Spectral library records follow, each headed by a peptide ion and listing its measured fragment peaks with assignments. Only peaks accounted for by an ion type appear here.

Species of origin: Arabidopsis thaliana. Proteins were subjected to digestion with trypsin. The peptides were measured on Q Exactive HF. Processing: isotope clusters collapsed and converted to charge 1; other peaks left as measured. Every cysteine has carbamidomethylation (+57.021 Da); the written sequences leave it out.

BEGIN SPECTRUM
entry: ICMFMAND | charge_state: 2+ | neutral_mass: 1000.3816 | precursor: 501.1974
Mass & I(rel) % & ion \\
86.097 & 100 & Imm-L/I \\
104.053 & 86 & Imm-M \\
405.161 & 73 & b3 \\
274.122 & 72 & b2 \\
439.146 & 61 & int CMF \\
552.231 & 55 & b4 \\
87.056 & 54 & Imm-N \\
248.087 & 48 & y2 \\
231.061 & 48 & y2-NH3 \\
134.045 & 40 & y1 \\
302.098 & 30 & y3-NH3 \\
279.115 & 27 & int MF \\
524.236 & 25 & a4 \\
570.185 & 22 & int CMFM \\
186.087 & 20 & int AN \\
292.080 & 17 & int CM \\
251.120 & 17 & int MF-CO \\
88.040 & 16 & Imm-D \\
120.081 & 15 & Imm-F \\
410.153 & 13 & int MFM \\
683.266 & 9 & b5 \\
230.077 & 8 & y2-H2O \\
264.084 & 8 & int CM-CO \\
319.124 & 8 & y3 \\
116.034 & 4 & y1-H2O \\
133.043 & 4 & Imm-C(cam) \\
246.126 & 4 & a2 \\
203.085 & 4 & int MA \\
350.152 & 4 & int FMA \\
655.276 & 3 & a5 \\
END SPECTRUM
Probability correct: 99%

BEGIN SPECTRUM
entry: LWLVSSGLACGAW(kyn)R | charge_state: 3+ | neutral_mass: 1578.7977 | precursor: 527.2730
Mass & I(rel) % & ion \\
653.282 & 100 & y5 \\
493.252 & 70 & y4 \\
724.320 & 40 & y6 \\
300.170 & 34 & b2 \\
272.175 & 24 & a2 \\
187.108 & 14 & int VS \\
413.255 & 14 & b3 \\
175.119 & 14 & y1 \\
185.165 & 13 & int LV-CO \\
1068.493 & 13 & y10 \\
133.043 & 11 & Imm-C(cam) \\
743.412 & 10 & b7 \\
436.230 & 9 & y3 \\
159.092 & 8 & Imm-W \\
365.192 & 8 & y2 \\
636.261 & 7 & y5-NH3 \\
213.160 & 7 & int LV \\
143.118 & 5 & int GL-CO \\
348.166 & 5 & y2-NH3 \\
856.487 & 5 & b8 \\
362.663 & 5 & y6++ \\
894.416 & 5 & y8 \\
981.450 & 4 & y9 \\
232.075 & 4 & int AC \\
289.095 & 4 & int ACG \\
171.113 & 4 & int GL \\
512.317 & 3 & b4 \\
345.176 & 3 & int SSGL \\
715.410 & 3 & a7 \\
158.092 & 3 & y1-NH3 \\
204.080 & 3 & int AC-CO \\
END SPECTRUM
Probability correct: 90%

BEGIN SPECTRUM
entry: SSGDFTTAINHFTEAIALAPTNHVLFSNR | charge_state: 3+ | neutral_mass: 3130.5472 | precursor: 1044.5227
Mass & I(rel) % & ion \\
1184.615 & 100 & y10 \\
1255.653 & 34 & y11 \\
1579.700 & 27 & b15 \\
1763.826 & 14 & b17 \\
1439.774 & 14 & y13 \\
1368.739 & 14 & y12 \\
2252.155 & 10 & y20 \\
1561.688 & 9 & b15-H2O \\
2638.358 & 7 & y24 \\
2537.326 & 7 & y23 \\
2365.243 & 7 & y21 \\
2436.278 & 6 & y22 \\
1508.664 & 6 & b14 \\
1947.949 & 6 & b19 \\
1167.596 & 6 & y10-NH3 \\
2138.104 & 6 & y19 \\
636.347 & 5 & y5 \\
1692.787 & 5 & b16 \\
1745.811 & 5 & b17-H2O \\
2785.448 & 4 & y25 \\
1674.777 & 4 & b16-H2O \\
986.509 & 4 & y8 \\
1490.656 & 4 & b14-H2O \\
1087.562 & 4 & y9 \\
735.415 & 4 & y6 \\
2397.154 & 3 & b23 \\
347.120 & 3 & b4 \\
1664.787 & 3 & a16 \\
1166.596 & 3 & y10-H2O \\
376.193 & 3 & y3 \\
872.474 & 3 & y7 \\
1876.917 & 2 & b18 \\
767.326 & 2 & b8 \\
1552.855 & 2 & y14 \\
2001.048 & 2 & y18 \\
1278.572 & 2 & b12 \\
1379.629 & 2 & b13 \\
749.308 & 2 & b8-H2O \\
2609.292 & 2 & b25 \\
1131.506 & 2 & b11 \\
494.189 & 2 & b5 \\
END SPECTRUM
Probability correct: 99%

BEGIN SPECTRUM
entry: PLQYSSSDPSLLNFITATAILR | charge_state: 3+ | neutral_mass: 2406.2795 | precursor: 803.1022
Mass & I(rel) % & ion \\
745.458 & 100 & y7 \\
858.542 & 61 & y8 \\
1119.655 & 43 & y10 \\
1044.463 & 40 & b10-H2O \\
878.389 & 38 & b8 \\
1175.556 & 34 & b11 \\
1157.549 & 30 & b11-H2O \\
644.409 & 27 & y6 \\
1005.610 & 27 & y9 \\
183.149 & 23 & a2 \\
1062.476 & 22 & b10 \\
1549.759 & 22 & b14 \\
573.372 & 18 & y5 \\
339.202 & 17 & b3 \\
211.144 & 17 & b2 \\
228.134 & 10 & int LN \\
1288.636 & 10 & b12 \\
502.265 & 8 & b4 \\
472.324 & 8 & y4 \\
1232.738 & 8 & y11 \\
175.119 & 7 & y1 \\
298.175 & 6 & int PSL \\
589.299 & 6 & b5 \\
199.180 & 6 & int LL-CO \\
375.203 & 5 & int LNF \\
672.374 & 5 & int PSLLNF \\
234.123 & 5 & int NF-CO \\
401.288 & 5 & y3 \\
262.118 & 5 & int NF \\
227.175 & 5 & int LL \\
288.202 & 4 & y2 \\
215.138 & 4 & int IT \\
341.217 & 4 & int LLN \\
292.131 & 3 & int QY \\
187.144 & 3 & int IT-CO \\
END SPECTRUM
Probability correct: 99%